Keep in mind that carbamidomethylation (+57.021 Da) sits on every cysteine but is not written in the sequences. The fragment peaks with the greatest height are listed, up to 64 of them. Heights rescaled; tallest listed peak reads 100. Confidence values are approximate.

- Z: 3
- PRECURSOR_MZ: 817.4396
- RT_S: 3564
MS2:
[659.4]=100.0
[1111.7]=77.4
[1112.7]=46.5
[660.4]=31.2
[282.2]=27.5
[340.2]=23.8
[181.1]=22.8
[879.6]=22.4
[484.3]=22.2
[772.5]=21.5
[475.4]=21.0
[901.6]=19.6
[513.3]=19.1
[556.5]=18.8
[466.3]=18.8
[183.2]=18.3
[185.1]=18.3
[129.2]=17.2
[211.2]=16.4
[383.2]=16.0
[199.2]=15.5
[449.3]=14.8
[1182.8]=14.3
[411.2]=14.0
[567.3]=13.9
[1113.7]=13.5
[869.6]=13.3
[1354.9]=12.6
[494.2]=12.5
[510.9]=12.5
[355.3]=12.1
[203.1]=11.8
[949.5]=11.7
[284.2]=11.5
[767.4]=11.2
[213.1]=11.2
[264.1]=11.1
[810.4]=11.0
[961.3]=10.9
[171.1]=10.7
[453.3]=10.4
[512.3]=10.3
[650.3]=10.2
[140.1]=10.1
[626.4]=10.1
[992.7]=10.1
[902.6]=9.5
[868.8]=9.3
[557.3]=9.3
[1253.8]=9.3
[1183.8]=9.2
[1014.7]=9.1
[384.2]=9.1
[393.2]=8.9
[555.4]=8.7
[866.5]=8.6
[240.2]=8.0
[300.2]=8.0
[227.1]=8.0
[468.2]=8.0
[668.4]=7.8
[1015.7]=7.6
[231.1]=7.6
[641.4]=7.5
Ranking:
#1 ETPTTPSPEGVTAAPLEIPISSKK	0.99
Mods: none; Precursor error: +0.7 ppm; Matched intensity: 46%; Measured neutral mass: 2449.297 Da
Fragment ions: y(4) = 449.3; y(6) = 659.4; y(7) = 772.5; y(8) = 901.6; y(9) = 1014.7; y(10) = 1111.7; y(10)(2+) = 556.5; y(11) = 1182.8; y(12) = 1253.8; y(13) = 1354.9; y(19)(2+) = 961.3; b(2) = 231.1; y(6)-H2O = 641.4; b(2)-H2O = 213.1; b(4)-H2O = 411.2; b(5)-H2O = 512.3; b(20)-H2O(2+) = 992.7; a(2) = 203.1; a(3) = 300.2; y(6) 13C = 660.4; y(8) 13C = 902.6; y(10) 13C = 1112.7; y(11) 13C = 1183.8

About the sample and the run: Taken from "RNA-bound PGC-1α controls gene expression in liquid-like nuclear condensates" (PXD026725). Sample: Mus musculus. The study asks how the C-terminal domain of the transcriptional coactivator PGC-1α binds RNA and assembles protein complexes in muscle cells. Recombinant His-tagged PGC-1α CTD was used to pull down interacting proteins from C2C12 myotube nuclear extracts, with or without RNase treatment, against no-bait controls; TMT proteomics was also performed. Digestion: trypsin. Expect fragment mass errors of up to 0.5 m/z.